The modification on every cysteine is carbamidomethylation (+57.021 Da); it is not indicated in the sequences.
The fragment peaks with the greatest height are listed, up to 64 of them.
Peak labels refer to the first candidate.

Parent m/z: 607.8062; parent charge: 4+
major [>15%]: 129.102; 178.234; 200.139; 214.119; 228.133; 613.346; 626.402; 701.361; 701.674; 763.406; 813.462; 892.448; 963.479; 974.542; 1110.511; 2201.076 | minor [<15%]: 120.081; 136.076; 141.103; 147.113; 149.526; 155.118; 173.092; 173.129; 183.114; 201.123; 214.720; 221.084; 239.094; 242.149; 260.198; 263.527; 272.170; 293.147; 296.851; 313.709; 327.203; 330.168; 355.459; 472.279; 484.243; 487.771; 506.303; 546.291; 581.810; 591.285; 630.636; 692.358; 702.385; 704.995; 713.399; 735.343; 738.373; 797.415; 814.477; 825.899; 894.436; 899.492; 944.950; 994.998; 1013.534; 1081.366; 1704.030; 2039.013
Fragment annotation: y1-H2O at 129.102; y1 at 147.113; a2 at 200.139; b2 at 228.133; y2 at 260.198; b3 at 327.203; y4 at 506.303; y10++ at 546.291; y11++ at 581.810; y6 at 692.358; y7 at 763.406; y15++ at 825.899; y8 at 892.448; y16++ at 894.436; y17++ at 944.950; y9 at 963.479; y20 at 2201.076
What it could be:
1) NLVNVTHTEEEAKAEAADVM[+15.9949]IK (firm)
Modified residues: oxidation on M20; Error: +0.2 ppm; Matched intensity: 42%; Bonds covered: 14 of 21; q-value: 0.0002; Neutral mass: 2427.196 Da; Residues whose order the peaks leave open: N1-L2, N4-V5, T8-E11, A17-D18, V19-M20

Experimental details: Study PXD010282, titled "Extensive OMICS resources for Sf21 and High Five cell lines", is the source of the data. Organisms in this study: Spodoptera frugiperda and Trichoplusia ni. Sample conditions: strain: High Five; material: cells; extract: tryptic peptides, high pH reversed-phase prefractionated; method: MaxQuant Andromeda peak list, HCD FTMS. Digestion was done with trypsin. Charge deconvolution was applied to those fragments whose charge was readable.